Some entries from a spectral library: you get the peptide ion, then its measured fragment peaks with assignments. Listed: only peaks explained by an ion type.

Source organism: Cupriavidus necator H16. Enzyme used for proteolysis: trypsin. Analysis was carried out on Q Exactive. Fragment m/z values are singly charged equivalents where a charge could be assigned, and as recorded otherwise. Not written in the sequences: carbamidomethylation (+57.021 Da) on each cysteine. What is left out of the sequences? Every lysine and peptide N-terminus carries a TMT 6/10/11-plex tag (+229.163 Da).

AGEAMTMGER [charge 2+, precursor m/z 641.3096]
102.056	3	E immonium
104.054	8	M immonium
112.088	7	R-NH3 immonium
158.093	11	y_1-NH3
175.120	35	y_1
230.171	57	whole tag
273.214	8	a_1
301.208	7	b_1
344.158	6	y_3-NH3
358.230	4	b_2
459.277	3	a_3
487.274	12	b_3
492.225	3	y_4
558.310	13	b_4
632.300	3	p-H2O++
661.355	4	a_5
689.350	14	b_5
772.388	4	b_6-H2O
790.398	13	b_6
795.351	6	y_7
921.433	4	b_7
978.461	5	b_8
981.411	8	y_9
1281.616	100	p
Confidence: 0.99

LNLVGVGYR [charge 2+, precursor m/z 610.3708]
112.088	5	R-NH3 immonium
136.077	19	Y immonium
158.093	10	y_1-NH3
175.120	28	y_1
230.171	61	whole tag
315.261	10	a_1
343.256	9	b_1
378.179	6	y_3-NH3
457.299	10	b_2
542.389	6	a_3
551.295	5	y_5
570.383	13	b_3
650.364	5	y_6
669.452	7	b_4
726.473	16	b_5
763.448	4	y_7
825.542	6	b_6
877.491	13	y_8
882.563	8	b_7
1219.739	100	p
Confidence: 0.99

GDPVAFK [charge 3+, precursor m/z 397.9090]
120.082	75	F immonium
230.172	66	whole tag
259.198	3	a_1
262.177	4	y_2++
287.195	12	b_1
376.278	81	y_1
384.211	4	b_2-H2O
402.221	100	b_2
499.274	67	b_3
523.347	41	y_2
570.347	16	a_4
594.383	47	y_3
598.342	19	b_4
669.380	4	b_5
Confidence: 0.99

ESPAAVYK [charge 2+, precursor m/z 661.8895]
102.056	3	E immonium
136.076	9	Y immonium
230.171	81	whole tag
240.136	4	internal-PAA
327.168	3	internal-SPAA
331.219	11	a_1
359.214	25	b_1
376.277	38	y_1
418.251	7	a_2
446.246	15	b_2
539.341	17	y_2
614.335	6	b_4
638.410	8	y_3
657.379	4	a_5
685.372	15	b_5
709.446	6	y_4
780.484	3	y_5
784.442	11	b_6
877.536	14	y_6
947.503	4	b_7
964.570	6	y_7
1322.775	100	p
Confidence: 0.99